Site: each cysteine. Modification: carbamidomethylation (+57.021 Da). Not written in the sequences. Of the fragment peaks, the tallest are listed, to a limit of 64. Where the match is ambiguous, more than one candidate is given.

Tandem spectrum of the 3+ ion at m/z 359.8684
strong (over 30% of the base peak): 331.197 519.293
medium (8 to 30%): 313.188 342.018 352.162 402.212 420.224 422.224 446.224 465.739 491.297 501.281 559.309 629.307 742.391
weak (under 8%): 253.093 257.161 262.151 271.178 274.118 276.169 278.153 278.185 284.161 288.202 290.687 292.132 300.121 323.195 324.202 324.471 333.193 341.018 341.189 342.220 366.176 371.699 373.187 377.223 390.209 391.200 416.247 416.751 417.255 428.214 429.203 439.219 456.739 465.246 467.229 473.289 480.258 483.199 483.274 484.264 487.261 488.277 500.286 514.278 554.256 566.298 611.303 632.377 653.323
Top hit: KFGSVLDPSK (99%)
Modified residues: none
Elemental formula: C49H80N12O15
Monoisotopic mass: 1076.5866 Da
Explained intensity: 55%
Bonds covered: 6 of 9
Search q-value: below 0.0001
Protein: Polyhydroxyalkanoic acid system protein (MXAN_4137, Q1D4W1)
Position in protein: 87-96
Organism: Myxococcus xanthus
Neutral mass: 1076.583 Da
Order not shown by the fragments: K1-F2, P8-K10
Ion assignments:
331.197: y3
446.224: y4
559.309: y5
276.169: b2
333.193: b3
420.224: b4
519.293: b5
632.377: b6
313.188: y3-H2O
428.214: y4-H2O
402.212: b4-H2O
501.281: b5-H2O
491.297: a5
274.118: int(FGS-H2O)
292.132: int(FGS)
300.121: int(DPS)
391.200: int(FGSV)
Looks chimeric with: FSTIDHVMK, 3+, precursor 359.85. Ions: y2 278.153, y3 377.223, y4 514.278, y5 629.307, y6 742.391

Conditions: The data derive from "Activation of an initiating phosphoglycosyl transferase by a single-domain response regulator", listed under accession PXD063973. This sample is of Myxococcus xanthus DK 1622 origin. The sample: strain: DK1622 background; material: cells. Digest: trypsin. MS/MS on Orbitrap Exploris 480, fragmentation by HCD.